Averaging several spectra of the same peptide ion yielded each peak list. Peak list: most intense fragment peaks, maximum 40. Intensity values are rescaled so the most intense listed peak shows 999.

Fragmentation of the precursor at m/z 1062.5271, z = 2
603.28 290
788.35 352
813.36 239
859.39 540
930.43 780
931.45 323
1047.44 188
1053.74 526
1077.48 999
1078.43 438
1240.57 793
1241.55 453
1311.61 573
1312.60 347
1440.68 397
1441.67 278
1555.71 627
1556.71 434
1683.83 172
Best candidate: ALAGQKDEAYFAANAAAQASR
Probability: 0.99
Modifications: none | Formula: C91H142N28O31 | Backbone bonds with an ion: 10 of 20
Ion assignments:
- 603.28: y6
- 788.35: y8
- 813.36: b8
- 859.39: y9
- 930.43: y10
- 931.45: y10 M+1
- 1047.44: b10
- 1053.74: prec-H2O 2+
- 1077.48: y11
- 1078.43: y11 M+1
- 1240.57: y12
- 1241.55: y12 M+1
- 1311.61: y13
- 1312.60: y13 M+1
- 1440.68: y14
- 1441.67: y14 M+1
- 1555.71: y15
- 1556.71: y15 M+1
- 1683.83: y16

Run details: The sample comes from Zea mays. How were the ions fragmented? By HCD. Fragments were measured at unit resolution, so match them within 0.5 m/z.